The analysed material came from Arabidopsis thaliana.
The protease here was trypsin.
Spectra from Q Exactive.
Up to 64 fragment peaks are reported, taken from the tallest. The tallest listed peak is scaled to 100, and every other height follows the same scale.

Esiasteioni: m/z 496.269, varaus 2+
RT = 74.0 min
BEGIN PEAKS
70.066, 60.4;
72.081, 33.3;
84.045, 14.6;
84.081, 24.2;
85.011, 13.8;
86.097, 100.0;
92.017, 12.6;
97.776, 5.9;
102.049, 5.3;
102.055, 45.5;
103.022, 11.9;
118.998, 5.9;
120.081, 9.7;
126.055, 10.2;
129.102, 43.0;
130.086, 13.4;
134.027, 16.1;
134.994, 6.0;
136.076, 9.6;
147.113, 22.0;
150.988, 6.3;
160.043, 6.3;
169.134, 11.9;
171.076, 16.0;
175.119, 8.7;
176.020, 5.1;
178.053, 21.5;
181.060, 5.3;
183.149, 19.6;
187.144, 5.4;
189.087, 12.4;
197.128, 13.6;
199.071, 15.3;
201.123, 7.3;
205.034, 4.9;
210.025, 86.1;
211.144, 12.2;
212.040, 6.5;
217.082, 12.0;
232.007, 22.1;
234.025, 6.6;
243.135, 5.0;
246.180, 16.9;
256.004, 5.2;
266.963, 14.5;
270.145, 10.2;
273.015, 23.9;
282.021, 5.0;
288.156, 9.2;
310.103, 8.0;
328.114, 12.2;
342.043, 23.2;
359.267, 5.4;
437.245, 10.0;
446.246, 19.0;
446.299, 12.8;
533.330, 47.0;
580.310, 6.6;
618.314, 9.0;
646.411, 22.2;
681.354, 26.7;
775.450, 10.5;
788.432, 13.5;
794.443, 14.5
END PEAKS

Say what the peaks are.
y1 (147.113), y2 (246.180), y3 (359.267), y4 (446.299), y5 (533.330), y6 (646.411), y7 (775.450), b2 (217.082), y1-H2O (129.102), y1-NH3 (130.086), b2-H2O (199.071), b3-H2O (328.114), a1 (102.055), a2 (189.087), internal LSS-H2O (270.145), internal LSS (288.156), immonium V (72.081), immonium E-H2O (84.045), immonium K-NH3 (84.081), immonium L/I (86.097)

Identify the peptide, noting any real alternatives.
ESELSSLVK [99%]

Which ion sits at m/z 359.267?
That peak, m/z 359.267, is y3: the last 3 residues (LVK), charge 1+.

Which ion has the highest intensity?
The signal at m/z 86.097 corresponds to immonium L/I, namely the immonium ion of leucine or isoleucine.

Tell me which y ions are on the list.
y1, y2, y3, y4, y5, y6 and y7.